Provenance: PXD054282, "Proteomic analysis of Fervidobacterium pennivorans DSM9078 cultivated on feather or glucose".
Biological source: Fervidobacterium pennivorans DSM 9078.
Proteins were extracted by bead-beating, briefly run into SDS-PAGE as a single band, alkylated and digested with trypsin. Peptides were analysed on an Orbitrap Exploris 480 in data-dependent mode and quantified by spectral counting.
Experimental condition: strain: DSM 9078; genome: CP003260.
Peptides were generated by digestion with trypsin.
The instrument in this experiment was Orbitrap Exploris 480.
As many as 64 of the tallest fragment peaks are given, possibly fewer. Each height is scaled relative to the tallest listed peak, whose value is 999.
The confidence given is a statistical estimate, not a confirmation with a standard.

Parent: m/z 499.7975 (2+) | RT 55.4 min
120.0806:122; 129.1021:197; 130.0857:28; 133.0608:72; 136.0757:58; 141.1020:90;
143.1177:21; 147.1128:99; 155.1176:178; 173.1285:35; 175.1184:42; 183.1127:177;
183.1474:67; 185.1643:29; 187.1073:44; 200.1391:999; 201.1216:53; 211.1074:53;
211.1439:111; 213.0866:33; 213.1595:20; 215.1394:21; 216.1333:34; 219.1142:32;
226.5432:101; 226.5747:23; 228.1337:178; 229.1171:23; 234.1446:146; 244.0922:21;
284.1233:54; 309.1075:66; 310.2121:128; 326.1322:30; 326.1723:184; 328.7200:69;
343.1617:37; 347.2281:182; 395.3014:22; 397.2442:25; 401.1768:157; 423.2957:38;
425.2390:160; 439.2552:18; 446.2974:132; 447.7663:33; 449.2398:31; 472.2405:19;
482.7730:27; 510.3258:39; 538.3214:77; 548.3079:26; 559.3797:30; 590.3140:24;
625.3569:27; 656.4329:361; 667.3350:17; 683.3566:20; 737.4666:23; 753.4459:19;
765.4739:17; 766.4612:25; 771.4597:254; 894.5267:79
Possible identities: {"NIDPIVLSK": "99%"}
Mass error: -0.3 ppm; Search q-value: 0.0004; Protein: Spermidine/putrescine-binding periplasmic protein (Ferpe_1698, H9UE12); Precursor neutral mass: 997.580 Da; Order not fixed by the main ion series: N1-I2
Peak labels: 147.1128 (y1); 234.1446 (y2); 347.2281 (y3); 446.2974 (y4); 559.3797 (y5); 656.4329 (y6); 328.7200 (y6^2); 771.4597 (y7); 228.1337 (b2); 343.1617 (b3); 129.1021 (y1-18); 130.0857 (y1-17); 216.1333 (y2-18); 215.1394 (y4-17^2); 753.4459 (y7-18); 211.1074 (b2-17); 326.1322 (b3-17); 200.1391 (a2); 173.1285 (int LS-28); 183.1127 (int LS-18); 183.1474 (int PI-28); 185.1643 (int IV-28); 201.1216 (int LS); 211.1439 (int PI); 213.0866 (int DP); 213.1595 (int IV); 229.1171 (int ID); 310.2121 (int PIV); 326.1723 (int IDP); 423.2957 (int PIVL); 425.2390 (int DPIV); 439.2552 (int IDPI); 510.3258 (int PIVLS)